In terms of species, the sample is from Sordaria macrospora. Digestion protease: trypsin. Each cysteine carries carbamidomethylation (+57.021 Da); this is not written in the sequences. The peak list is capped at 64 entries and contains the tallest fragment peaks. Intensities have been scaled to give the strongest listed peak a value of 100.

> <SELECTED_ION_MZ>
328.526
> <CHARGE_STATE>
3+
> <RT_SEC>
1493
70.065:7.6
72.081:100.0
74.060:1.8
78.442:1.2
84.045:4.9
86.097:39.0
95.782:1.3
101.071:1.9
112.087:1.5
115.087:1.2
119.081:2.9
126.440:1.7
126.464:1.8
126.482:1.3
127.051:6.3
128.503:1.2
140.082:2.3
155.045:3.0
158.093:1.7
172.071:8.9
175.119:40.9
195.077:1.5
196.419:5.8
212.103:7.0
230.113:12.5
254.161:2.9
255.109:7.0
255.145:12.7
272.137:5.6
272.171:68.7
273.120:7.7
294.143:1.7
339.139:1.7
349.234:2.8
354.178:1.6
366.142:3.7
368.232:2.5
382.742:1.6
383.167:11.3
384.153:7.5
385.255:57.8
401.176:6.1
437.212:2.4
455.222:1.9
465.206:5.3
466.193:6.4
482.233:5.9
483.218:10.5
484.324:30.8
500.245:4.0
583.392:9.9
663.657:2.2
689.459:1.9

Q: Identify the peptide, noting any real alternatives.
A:
1. GNTQVVLPR (prob. 0.99)

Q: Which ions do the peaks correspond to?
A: 72.081 -> imm(V) | 272.171 -> y2 | 385.255 -> y3 | 175.119 -> y1 | 86.097 -> imm(L/I) | 484.324 -> y4 | 255.145 -> y2-NH3 | 230.113 -> int. TQ | 383.167 -> b4-H2O | 483.218 -> b5-NH3 | 583.392 -> y5 | 172.071 -> b2 | 273.120 -> b3 | 70.065 -> imm(P) | 384.153 -> b4-NH3 | 212.103 -> int. TQ-H2O | 255.109 -> b3-H2O | 401.176 -> b4 | 482.233 -> b5-H2O | 84.045 -> imm(Q-NH3) | 500.245 -> b5 | 155.045 -> b2-NH3 | 254.161 -> y2-H2O | 368.232 -> y3-NH3 | 101.071 -> imm(Q) | 74.060 -> imm(T) | 158.093 -> y1-NH3 | 112.087 -> imm(R-NH3)

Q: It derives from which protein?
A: Ubiquitin-activating enzyme E1 1 (SMACR_01774, A0A8S9A3E3), residues 582 to 590.

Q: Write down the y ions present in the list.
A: y1, y2, y3, y4 and y5.

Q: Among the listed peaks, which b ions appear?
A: b2, b3, b4 and b5.

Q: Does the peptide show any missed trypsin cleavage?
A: No.